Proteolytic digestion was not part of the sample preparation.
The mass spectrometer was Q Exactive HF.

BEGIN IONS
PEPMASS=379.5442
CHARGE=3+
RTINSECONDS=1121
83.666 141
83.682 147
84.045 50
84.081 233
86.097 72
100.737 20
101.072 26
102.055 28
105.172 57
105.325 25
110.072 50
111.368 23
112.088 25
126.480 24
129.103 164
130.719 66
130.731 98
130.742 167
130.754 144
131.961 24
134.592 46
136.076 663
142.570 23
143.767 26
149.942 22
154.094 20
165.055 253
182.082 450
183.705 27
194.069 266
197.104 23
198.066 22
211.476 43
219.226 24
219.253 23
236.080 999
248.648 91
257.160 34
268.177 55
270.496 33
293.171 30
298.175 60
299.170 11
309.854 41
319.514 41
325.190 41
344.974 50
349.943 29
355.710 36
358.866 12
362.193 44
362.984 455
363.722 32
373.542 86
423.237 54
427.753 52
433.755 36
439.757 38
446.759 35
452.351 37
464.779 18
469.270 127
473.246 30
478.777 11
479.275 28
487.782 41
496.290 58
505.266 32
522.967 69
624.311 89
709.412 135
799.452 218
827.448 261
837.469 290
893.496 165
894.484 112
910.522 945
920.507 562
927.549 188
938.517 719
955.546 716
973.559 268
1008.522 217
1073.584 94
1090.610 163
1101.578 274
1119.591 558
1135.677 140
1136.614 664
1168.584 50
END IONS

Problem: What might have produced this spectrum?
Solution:
1) KRLDGRQTY | 99%

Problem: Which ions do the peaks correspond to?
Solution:
m/z 182.082: y1
m/z 624.311: y5
m/z 1008.522: y8
m/z 257.160: b4++
m/z 363.722: b6++
m/z 427.753: b7++
m/z 955.546: b8
m/z 268.177: b2-NH3
m/z 134.592: b2-NH3++
m/z 496.290: b4-NH3
m/z 248.648: b4-NH3++
m/z 709.412: b6-NH3
m/z 837.469: b7-NH3
m/z 938.517: b8-NH3
m/z 469.270: b8-H2O++
m/z 927.549: a8
m/z 373.542: parent-H2O+++
m/z 1136.614: parent
m/z 84.045: Q-NH3 immonium
m/z 84.081: K-NH3 immonium
m/z 86.097: L/I immonium
m/z 101.072: Q immonium
m/z 112.088: R-NH3 immonium
m/z 136.076: Y immonium

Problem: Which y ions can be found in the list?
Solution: y1, y5 and y8.

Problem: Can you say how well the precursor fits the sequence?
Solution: Calculation gives m/z 379.5439, hence an error of +0.8 ppm.

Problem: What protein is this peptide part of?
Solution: Exosome complex component RRP45 (EXOSC9, Q06265), residues 22 to 30.

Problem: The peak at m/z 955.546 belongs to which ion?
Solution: m/z 955.546 represents b8, namely the first 8 residues (KRLDGRQT), charge 1+.